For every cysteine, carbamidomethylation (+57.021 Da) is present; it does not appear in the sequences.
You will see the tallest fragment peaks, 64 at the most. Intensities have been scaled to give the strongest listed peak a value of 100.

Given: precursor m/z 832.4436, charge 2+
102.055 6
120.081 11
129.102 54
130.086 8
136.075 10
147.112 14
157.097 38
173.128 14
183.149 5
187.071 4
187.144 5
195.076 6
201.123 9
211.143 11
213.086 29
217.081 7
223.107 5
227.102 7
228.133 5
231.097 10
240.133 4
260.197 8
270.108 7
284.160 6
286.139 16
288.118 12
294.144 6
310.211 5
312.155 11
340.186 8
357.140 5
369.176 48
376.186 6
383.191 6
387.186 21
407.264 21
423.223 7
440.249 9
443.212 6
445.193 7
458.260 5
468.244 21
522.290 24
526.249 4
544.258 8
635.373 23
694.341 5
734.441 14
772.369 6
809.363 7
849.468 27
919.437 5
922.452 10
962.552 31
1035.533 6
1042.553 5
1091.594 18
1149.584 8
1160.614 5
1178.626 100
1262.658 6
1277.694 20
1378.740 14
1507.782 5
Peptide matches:
1) GVETVSELDVIDFLK, 99%
Chemical formula: C75H122N16O26; Calculated mass: 1662.8716 Da; Precursor mass error: +0.6 ppm; Cleavages seen: 13 of 14; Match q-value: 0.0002; Neutral mass: 1662.873 Da; Order not shown by the fragments: G1-V2
Matched peaks: y10 (1178.626), a2 (129.102), b4-H2O (369.176), b2 (157.097), y8 (962.552), ET-H2O internal (213.086), y7 (849.468), y4 (522.290), y5 (635.373), b5-H2O (468.244), y3 (407.264), b4 (387.186), y11 (1277.694), y9 (1091.594), b3 (286.139), y1 (147.112), TV-CO internal (173.128), y12 (1378.740), y6 (734.441), immonium F (120.081), ET internal (231.097), TV internal (201.123), y2 (260.197), y1-NH3 (130.086), SELD internal (445.193), SE internal (217.081), DVID internal (443.212), immonium E (102.055), IDF internal (376.186), y13 (1507.782), y10-H2O (1160.614)

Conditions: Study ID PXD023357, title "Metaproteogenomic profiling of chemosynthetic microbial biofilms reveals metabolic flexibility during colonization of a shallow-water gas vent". The sample: organism: microbial mat metagenome (Epsilon- and Gammaproteobacteria); material: filamentous microbial biofilm; setting: shallow-water marine gas vent, about 3 m depth; extract: total protein, Laemmli buffer and urea, in-gel trypsin digest; method: label-free nanoLC-MS/MS, C18, Q Exactive HF, data-dependent acquisition. Proteins were digested with trypsin.